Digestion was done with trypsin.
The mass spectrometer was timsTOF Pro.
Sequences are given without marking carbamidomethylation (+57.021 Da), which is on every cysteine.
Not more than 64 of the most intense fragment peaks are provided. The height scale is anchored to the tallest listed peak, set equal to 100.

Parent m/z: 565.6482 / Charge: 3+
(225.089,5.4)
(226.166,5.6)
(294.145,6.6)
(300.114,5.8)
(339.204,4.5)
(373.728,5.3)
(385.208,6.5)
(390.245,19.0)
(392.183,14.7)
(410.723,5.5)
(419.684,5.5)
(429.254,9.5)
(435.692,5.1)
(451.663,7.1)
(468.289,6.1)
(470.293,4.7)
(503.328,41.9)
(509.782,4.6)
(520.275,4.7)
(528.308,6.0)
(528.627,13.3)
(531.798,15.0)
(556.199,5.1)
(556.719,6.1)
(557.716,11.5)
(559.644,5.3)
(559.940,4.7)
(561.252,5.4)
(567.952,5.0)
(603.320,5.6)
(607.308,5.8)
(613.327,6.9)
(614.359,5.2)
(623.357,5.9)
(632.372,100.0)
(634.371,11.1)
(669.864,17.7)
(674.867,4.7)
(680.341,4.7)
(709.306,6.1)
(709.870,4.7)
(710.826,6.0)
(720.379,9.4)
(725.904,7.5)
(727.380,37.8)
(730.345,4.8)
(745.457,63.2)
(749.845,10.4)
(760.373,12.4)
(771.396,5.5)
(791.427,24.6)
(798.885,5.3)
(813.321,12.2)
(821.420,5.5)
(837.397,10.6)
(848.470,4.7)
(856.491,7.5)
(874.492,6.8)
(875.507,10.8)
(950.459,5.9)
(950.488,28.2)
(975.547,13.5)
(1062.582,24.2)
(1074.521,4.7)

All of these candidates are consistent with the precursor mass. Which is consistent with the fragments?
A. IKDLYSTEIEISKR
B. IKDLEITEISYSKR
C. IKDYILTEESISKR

Best fit: A

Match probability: 99%
Matched peaks: 339.204 b3-H2O; 390.245 y3; 392.183 internal DLY; 470.293 b4; 503.328 y4; 520.275 internal KDLY; 531.798 y9^2; 559.644 precursor-H2O^3; 613.327 y10^2; 614.359 y5-H2O; 632.372 y5; 669.864 y11^2; 720.379 b6; 727.380 y12^2; 745.457 y6; 791.427 y13^2; 856.491 y7-H2O; 874.492 y7; 950.488 b8; 975.547 y8; 1062.582 y9